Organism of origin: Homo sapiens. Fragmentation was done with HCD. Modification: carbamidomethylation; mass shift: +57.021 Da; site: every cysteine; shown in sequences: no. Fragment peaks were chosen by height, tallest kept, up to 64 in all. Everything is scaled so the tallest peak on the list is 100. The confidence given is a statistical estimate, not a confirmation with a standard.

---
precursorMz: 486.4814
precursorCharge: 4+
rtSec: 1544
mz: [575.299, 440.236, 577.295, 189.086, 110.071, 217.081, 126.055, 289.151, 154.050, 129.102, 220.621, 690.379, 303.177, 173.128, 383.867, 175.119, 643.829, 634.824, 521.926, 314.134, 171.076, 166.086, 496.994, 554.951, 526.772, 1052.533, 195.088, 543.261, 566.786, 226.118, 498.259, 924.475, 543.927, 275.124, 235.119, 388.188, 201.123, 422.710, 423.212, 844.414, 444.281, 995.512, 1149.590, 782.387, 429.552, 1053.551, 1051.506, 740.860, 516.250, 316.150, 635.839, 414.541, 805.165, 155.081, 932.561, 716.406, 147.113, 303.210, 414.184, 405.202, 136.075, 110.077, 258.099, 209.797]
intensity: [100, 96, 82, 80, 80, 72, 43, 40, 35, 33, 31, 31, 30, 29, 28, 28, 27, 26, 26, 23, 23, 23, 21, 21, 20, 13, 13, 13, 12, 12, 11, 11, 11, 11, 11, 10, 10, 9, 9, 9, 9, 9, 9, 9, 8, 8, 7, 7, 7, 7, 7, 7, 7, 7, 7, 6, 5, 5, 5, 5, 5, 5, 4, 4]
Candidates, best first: {"SEVM(+15.99)GHHPGASFLHHQR": "high, 99%"}
Formula: C83H123N29O24S; Theoretical neutral mass: 1941.9016 Da; Error: -2.6 ppm; Explained intensity: 67%; Bonds covered: 12 of 16; From protein: Low-density lipoprotein receptor class A domain-containing protein 4 (LDLRAD4, O15165); Position in protein: 256-272; Organism: Homo sapiens; Order taken from the database: S1-E2, M4-H6, S11-F12
Labelled peaks: 110.07 [Imm-H], 155.08 [int(PG)], 175.12 [y(1)], 189.09 [a(2)], 195.09 [int(GH)], 217.08 [b(2)], 220.62 [y(3)(2+)], 226.12 [int(PGA)], 235.12 [int(HP)], 275.12 [int(HH)], 289.15 [y(4)(2+)], 303.18 [y(2)], 316.15 [b(3)], 383.87 [y(10)(3+)], 423.21 [y(3)-17], 429.55 [y(11)(3+)], 440.24 [y(3)], 498.26 [y(8)(2+)], 526.77 [y(9)(2+)], 543.26 [y(14)(3+)], 566.79 [y(10)-17(2+)], 575.30 [y(10)(2+)], 577.30 [y(4)], 634.82 [y(11)-18(2+)], 643.83 [y(11)(2+)], 690.38 [y(5)], 924.48 [y(7)], 995.51 [y(8)], 1052.53 [y(9)], 1149.59 [y(10)]